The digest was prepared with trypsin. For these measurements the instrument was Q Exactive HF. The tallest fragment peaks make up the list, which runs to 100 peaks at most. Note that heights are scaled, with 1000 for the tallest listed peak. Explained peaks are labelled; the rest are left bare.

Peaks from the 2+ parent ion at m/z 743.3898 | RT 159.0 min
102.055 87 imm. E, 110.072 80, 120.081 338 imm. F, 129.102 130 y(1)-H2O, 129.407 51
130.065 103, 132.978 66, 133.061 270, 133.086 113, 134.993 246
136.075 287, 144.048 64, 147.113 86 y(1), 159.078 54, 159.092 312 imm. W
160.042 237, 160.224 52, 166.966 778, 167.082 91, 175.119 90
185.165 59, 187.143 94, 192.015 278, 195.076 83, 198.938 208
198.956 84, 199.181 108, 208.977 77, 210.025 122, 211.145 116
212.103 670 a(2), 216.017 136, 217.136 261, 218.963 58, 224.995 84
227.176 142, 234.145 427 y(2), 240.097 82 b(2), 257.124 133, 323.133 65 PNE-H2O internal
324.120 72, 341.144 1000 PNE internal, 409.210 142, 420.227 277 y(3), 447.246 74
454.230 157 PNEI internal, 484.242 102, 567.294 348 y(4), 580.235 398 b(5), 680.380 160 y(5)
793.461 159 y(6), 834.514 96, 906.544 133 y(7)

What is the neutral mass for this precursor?
It comes to 1484.765 Da, via (m/z − 1.00728) × 2.

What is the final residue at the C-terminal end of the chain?
Lysine, symbol K.

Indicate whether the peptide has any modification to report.
Reportable modification: yes; cyclisation to pyroglutamate on the N-terminus.

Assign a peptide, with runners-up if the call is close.
(pyro)-QQPNEILIFWSK (very strong, 99%)